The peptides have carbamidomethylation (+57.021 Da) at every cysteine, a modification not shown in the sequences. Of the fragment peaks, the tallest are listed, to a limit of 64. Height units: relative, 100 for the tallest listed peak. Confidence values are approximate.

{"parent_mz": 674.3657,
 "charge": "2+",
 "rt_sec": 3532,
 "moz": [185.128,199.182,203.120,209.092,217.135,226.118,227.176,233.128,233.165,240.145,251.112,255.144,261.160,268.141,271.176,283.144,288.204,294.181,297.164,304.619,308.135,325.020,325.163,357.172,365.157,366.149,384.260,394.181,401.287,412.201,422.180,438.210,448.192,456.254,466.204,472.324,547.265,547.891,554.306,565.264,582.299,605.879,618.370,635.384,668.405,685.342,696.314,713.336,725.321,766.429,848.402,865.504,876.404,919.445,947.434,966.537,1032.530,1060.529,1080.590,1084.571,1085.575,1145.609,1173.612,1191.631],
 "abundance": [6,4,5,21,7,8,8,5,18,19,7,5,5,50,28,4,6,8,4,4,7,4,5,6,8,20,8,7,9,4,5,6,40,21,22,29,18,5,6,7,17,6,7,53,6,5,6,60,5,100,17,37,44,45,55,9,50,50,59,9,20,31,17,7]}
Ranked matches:
  (pyro)-QRGGTVMYALLR	99%
PTMs: cyclisation to pyroglutamate on the N-terminus | Monoisotopic mass: 1346.7129 Da | Bonds covered: 10 of 11 | Protein: Uncharacterized protein (LMXM_08_0960, E9AMH0) | Location: 443-454 | Protein's organism: Leishmania mexicana | Precursor neutral mass: 1346.717 Da
Fragment ions:
  185.128 internal AL
  199.182 internal LL-CO
  227.176 internal LL
  240.145 a2
  251.112 b2-NH3
  268.141 b2
  271.176 y2-NH3
  283.144 b6-NH3++
  288.204 y2
  297.164 a3
  308.135 b3-NH3
  325.163 b3
  357.172 b7++
  365.157 b4-NH3
  366.149 internal MYA
  384.260 y3-NH3
  394.181 internal VMY
  401.287 y3
  466.204 b5-NH3
  472.324 y4
  554.306 a6
  565.264 b6-NH3
  582.299 b6
  618.370 y5-NH3
  635.384 y5
  685.342 a7
  696.314 b7-NH3
  713.336 b7
  766.429 y6
  865.504 y7
  876.404 b8
  919.445 a9
  947.434 b9
  966.537 y8
  1032.530 a10
  1060.529 b10
  1080.590 y10
  1145.609 a11
  1173.612 b11

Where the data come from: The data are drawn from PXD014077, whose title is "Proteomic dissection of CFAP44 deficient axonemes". Species sampled: Leishmania mexicana MHOM/GT/2001/U1103. Experimental condition: strain: MHOM/GT/2001/U1103 Cas9 T7; material: flagellar skeletons (axonemes) of promastigotes; genotype: parental (Cas9 T7); extract: detergent- and salt-insoluble flagellar skeleton fraction. The protease used was trypsin. Mass spectrometer: Q Exactive. Fragmentation method: HCD.